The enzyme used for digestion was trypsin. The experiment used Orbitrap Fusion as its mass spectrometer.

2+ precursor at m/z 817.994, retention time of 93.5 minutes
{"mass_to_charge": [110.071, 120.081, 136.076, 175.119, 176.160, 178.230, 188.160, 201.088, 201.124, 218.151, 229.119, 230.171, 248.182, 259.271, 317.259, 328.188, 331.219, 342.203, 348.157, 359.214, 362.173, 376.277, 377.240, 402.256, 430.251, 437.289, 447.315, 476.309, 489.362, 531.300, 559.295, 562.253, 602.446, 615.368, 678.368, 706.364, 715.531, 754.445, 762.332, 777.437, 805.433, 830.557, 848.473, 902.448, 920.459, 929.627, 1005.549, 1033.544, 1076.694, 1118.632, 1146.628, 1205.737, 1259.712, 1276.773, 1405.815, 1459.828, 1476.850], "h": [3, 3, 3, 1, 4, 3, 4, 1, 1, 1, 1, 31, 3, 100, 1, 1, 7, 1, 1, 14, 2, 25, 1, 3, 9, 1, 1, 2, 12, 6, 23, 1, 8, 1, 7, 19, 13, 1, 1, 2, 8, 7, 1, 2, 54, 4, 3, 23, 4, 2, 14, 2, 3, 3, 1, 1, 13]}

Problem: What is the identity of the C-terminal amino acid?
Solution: K, that is, lysine.

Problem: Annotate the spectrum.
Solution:
- 376.277: y1
- 489.362: y2
- 602.446: y3
- 715.531: y4
- 830.557: y5
- 929.627: y6
- 1076.694: y7
- 1205.737: y8
- 1276.773: y9
- 359.214: b1
- 430.251: b2
- 559.295: b3
- 706.364: b4
- 805.433: b5
- 920.459: b6
- 1033.544: b7
- 1146.628: b8
- 1259.712: b9
- 902.448: b6-H2O
- 331.219: a1
- 402.256: a2
- 531.300: a3
- 678.368: a4
- 777.437: a5
- 1005.549: a7
- 1118.632: a8
- 201.088: int. AE
- 201.124: int. DL-CO
- 229.119: int. DL
- 328.188: int. VDL
- 342.203: int. DLL
- 348.157: int. AEF
- 362.173: int. FVD
- 120.081: imm(F)
- 230.171: whole tag

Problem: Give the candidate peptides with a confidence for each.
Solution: (+229.16)-EAEFVDLLIK(+229.16)
Conf.: 99%

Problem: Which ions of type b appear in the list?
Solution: b1, b2, b3, b4, b5, b6, b7, b8 and b9.

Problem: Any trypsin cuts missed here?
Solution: No site was missed.